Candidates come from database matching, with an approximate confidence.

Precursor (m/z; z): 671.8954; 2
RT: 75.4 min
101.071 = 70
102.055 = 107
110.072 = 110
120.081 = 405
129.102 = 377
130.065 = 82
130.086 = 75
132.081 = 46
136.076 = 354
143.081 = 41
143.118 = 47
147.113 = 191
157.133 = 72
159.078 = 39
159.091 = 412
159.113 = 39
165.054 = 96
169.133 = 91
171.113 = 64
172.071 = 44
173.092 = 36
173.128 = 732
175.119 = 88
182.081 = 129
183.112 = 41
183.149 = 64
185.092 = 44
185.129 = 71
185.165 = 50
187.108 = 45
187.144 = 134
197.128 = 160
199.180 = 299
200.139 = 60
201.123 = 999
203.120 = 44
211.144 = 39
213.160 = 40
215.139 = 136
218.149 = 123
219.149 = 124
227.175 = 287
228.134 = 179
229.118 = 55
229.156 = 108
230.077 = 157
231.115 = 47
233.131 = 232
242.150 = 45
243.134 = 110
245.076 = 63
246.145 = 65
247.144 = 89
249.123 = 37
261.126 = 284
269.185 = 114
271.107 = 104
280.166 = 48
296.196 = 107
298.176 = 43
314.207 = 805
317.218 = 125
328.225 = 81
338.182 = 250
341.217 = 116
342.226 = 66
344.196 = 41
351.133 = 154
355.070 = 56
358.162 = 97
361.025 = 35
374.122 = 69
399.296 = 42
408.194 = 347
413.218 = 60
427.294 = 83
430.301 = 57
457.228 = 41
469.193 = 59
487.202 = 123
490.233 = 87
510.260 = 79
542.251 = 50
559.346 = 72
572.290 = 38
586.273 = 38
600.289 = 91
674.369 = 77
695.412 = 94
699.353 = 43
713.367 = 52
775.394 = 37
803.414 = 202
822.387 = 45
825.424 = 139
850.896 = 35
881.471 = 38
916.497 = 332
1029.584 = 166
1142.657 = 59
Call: SLLLLEDELVAK
Chance of being right: 0.99
Calculated mass: 1341.7755 Da
Precursor error: +0.5 ppm
Explained intensity: 40%
Source protein: Rough deal protein (rod, O96695)
Position in protein: 55-66
Protein's organism: Drosophila melanogaster
Fragment annotation:
147.113: y1+
218.149: y2+
317.218: y3+
430.301: y4+
559.346: y5+
674.369: y6+
803.414: y7+
916.497: y8+
1029.584: y9+
1142.657: y10+
201.123: b2+
314.207: b3+
427.294: b4+
129.102: y1-H2O+
130.086: y1-NH3+
200.139: y2-H2O+
183.112: b2-H2O+
296.196: b3-H2O+
173.128: a2+
399.296: a4+
358.162: internal LED
374.122: internal EDE
457.228: internal DELV
487.202: internal LEDE
102.055: imm. E

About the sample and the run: Sample source (organism): Drosophila melanogaster. Protease for the digest: trypsin. The instrument was Q Exactive, and the fragmentation method was HCD.